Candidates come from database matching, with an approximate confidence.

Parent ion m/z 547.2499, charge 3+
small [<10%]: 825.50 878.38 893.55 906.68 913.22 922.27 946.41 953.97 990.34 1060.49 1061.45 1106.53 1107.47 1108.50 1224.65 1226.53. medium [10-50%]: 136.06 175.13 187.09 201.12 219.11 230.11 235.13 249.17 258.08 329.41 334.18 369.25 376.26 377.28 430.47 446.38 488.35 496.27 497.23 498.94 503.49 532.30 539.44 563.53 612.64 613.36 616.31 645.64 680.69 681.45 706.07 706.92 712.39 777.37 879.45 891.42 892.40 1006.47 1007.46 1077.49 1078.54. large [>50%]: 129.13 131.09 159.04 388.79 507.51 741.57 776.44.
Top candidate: SAAGEFADDPCSSVKR, probability 99%
Error: -1.8 ppm | Explained intensity: 45% | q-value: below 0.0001 | Measured neutral mass: 1638.728 Da | Order not shown by the fragments: S1-A2, G4-E5, P10-K15
Peak assignments: 131.09: a2, 159.04: b2, 175.13: y1, 230.11: b3, 388.79: y7++, 446.38: y8++, 539.44: y10++, 612.64: y11++, 616.31: b7-H2O, 706.07: y13++, 741.57: y14++, 776.44: y7, 777.37: y7 13C, 891.42: y8, 892.40: y8 13C, 1006.47: y9, 1060.49: y10-NH3, 1077.49: y10, 1078.54: y10 13C, 1224.65: y11

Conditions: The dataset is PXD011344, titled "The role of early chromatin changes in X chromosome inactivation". The sample was taken from Mus musculus. Sample details: strain: TX1072 female embryonic stem cell line or derived clone; material: embryonic stem cell nuclear extract; extract: anti-FLAG immunoprecipitation, on-bead digest. The proteins underwent trypsin digestion. The instrument was Orbitrap Fusion, and the fragmentation method was HCD. Fragment tolerance: 0.5 m/z.